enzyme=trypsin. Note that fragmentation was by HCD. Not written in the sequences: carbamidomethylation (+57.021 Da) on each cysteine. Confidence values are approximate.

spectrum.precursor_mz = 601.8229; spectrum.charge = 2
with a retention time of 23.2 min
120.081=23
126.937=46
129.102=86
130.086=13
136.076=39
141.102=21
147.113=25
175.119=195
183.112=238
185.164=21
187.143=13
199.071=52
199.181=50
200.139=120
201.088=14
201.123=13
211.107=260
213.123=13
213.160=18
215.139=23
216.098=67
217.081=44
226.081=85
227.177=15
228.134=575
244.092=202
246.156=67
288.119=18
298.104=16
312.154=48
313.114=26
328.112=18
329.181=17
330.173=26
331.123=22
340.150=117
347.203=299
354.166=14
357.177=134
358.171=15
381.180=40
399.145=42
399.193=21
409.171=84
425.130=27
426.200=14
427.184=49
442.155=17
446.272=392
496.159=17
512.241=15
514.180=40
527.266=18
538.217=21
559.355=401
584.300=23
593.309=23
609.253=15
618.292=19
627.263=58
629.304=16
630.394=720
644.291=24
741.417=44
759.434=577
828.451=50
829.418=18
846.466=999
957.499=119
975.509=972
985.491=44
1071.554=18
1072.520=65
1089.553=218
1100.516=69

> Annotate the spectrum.
ion	m/z
y1	175.119
y2	246.156
y3	347.203
y4	446.272
y5	559.355
y6	630.394
y7	759.434
y8	846.466
y9	975.509
y10	1089.553
b2	228.134
b3	357.177
b6	644.291
y3-NH3	330.173
y8-H2O	828.451
y10-NH3	1072.520
b2-NH3	211.107
b3-NH3	340.150
b4-H2O	426.200
b4-NH3	427.184
b6-NH3	627.263
a2	200.139
a3	329.181
parent-NH3(2+)	593.309
int VT-H2O	183.112
int LV-CO	185.164
int ES-H2O	199.071
int EA	201.088
int VT	201.123
int LV	213.160
int NE-CO	216.098
int ES	217.081
int NE-H2O	226.081
int NE	244.092
int SEA	288.119
int NES-H2O	313.114
int NES	331.123

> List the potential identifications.
1) LNESEALVTAR - 99%

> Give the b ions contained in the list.
b2, b3 and b6.

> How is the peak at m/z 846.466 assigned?
mz=846.466; ion=y8; description=the last 8 residues (SEALVTAR), charge 1+

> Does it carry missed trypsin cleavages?
No site was missed.

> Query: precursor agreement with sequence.
With a calculated m/z of 601.8224, the error comes to +0.8 ppm.